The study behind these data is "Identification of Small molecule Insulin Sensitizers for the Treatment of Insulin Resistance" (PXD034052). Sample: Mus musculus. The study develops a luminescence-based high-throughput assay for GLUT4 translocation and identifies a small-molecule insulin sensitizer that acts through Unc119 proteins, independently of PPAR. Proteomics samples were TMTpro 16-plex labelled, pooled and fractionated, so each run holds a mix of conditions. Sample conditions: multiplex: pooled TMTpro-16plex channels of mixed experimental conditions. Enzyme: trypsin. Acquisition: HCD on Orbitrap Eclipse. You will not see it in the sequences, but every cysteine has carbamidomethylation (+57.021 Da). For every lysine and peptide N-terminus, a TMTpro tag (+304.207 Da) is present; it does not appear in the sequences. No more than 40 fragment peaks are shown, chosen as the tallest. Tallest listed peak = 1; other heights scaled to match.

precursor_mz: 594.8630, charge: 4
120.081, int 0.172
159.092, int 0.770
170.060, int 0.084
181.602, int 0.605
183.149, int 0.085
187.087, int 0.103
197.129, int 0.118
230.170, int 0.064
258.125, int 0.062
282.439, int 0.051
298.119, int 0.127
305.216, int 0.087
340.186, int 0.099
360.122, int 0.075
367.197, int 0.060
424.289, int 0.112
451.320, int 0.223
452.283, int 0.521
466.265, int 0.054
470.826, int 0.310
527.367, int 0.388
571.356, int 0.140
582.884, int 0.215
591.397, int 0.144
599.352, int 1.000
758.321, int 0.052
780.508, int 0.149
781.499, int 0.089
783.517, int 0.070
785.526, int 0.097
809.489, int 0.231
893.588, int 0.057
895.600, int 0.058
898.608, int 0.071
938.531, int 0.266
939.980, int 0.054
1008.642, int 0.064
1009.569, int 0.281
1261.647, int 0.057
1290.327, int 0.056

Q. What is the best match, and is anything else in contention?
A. FFPLEAWQIGKK [very high, 99%]

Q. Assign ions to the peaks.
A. 451.320 y1, 470.826 y3++, 527.367 y4++, 591.397 y5++, 452.283 b1, 599.352 b2, 809.489 b4, 938.531 b5, 1009.569 b6, 582.884 y5-NH3++, 424.289 a1, 571.356 a2, 781.499 a4, 258.125 AW internal, 340.186 PLE internal, 120.081 Imm-F, 159.092 Imm-W, 305.216 intact tag

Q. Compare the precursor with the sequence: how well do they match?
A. The m/z calculates to 594.8620, so the error is +1.8 ppm.

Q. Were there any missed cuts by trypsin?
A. 1 (after K11).

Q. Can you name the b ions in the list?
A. b1, b2, b4, b5 and b6.